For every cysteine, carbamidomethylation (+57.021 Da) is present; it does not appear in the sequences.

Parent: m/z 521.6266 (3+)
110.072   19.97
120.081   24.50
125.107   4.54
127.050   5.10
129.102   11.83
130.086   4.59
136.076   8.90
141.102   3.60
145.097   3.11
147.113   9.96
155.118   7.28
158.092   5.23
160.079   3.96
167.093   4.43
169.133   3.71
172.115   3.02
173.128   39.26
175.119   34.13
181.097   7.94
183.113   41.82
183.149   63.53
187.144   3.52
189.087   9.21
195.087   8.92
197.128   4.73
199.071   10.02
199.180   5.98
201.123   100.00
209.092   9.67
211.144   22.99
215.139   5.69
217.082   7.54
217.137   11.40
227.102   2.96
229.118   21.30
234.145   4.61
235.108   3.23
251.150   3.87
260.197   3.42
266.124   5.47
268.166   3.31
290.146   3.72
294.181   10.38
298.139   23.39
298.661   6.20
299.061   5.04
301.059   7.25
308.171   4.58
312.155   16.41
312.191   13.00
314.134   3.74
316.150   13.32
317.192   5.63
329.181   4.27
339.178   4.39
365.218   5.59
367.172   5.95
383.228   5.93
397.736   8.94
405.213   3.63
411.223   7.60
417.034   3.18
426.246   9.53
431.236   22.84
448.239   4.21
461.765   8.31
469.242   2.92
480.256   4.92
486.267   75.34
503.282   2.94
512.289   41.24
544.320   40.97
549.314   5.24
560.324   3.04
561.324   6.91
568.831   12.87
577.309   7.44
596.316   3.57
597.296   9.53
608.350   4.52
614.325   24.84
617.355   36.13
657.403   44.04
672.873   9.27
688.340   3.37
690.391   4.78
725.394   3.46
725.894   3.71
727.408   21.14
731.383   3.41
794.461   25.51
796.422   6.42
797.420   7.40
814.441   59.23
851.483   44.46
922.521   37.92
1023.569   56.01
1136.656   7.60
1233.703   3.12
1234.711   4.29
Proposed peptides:
1) LSEPITAGHLINAAR: confident, 99%
Calculated mass: 1561.8576 Da | Cleavages seen: 13 of 14 | Protein: Bifunctional UDP-N-acetylglucosamine 2-epimerase/N-acetylmannosamine kinase (gne, A0A8C4E0Z5) | Location: 651-665 | Precursor neutral mass: 1561.858 Da | Residues the ladder does not order: none
Ion assignments: 175.119 -> y(1); 317.192 -> y(3); 431.236 -> y(4); 544.320 -> y(5); 657.403 -> y(6); 794.461 -> y(7); 397.736 -> y(7)++; 851.483 -> y(8); 426.246 -> y(8)++; 922.521 -> y(9); 461.765 -> y(9)++; 1023.569 -> y(10); 512.289 -> y(10)++; 1136.656 -> y(11); 568.831 -> y(11)++; 1233.703 -> y(12); 617.355 -> y(12)++; 725.394 -> y(14)++; 201.123 -> b(2); 158.092 -> y(1)-NH3; 503.282 -> y(10)-H2O++; 608.350 -> y(12)-H2O++; 672.873 -> y(13)-H2O++; 183.113 -> b(2)-H2O; 312.155 -> b(3)-H2O; 173.128 -> a(2); 167.093 -> int. GH-CO; 183.149 -> int. PI-CO; 187.144 -> int. IT-CO; 189.087 -> int. SE-CO; 195.087 -> int. GH; 197.128 -> int. IT-H2O; 199.071 -> int. SE-H2O; 209.092 -> int. EP-H2O; 211.144 -> int. PI; 215.139 -> int. IT; 217.082 -> int. SE; 227.102 -> int. EP; 251.150 -> int. HL; 266.124 -> int. AGH; 294.181 -> int. PIT-H2O; 308.171 -> int. GHL; 312.191 -> int. PIT; 314.134 -> int. SEP; 367.172 -> int. TAGH; 383.228 -> int. PITA; 577.309 -> int. PITAGH; 110.072 -> Imm-H; 725.894 -> y(14)++ iso1; 1234.711 -> y(12) iso1

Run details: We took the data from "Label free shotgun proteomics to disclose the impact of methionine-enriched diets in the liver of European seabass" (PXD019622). Sample: Dicentrarchus labrax. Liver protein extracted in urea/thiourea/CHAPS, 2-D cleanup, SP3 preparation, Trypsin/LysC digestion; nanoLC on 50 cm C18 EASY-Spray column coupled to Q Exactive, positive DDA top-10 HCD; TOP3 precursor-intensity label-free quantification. Conditions of this sample: material: liver; time: 85 days of feeding. Digestion was done with trypsin. What were the spectra measured on? Q Exactive.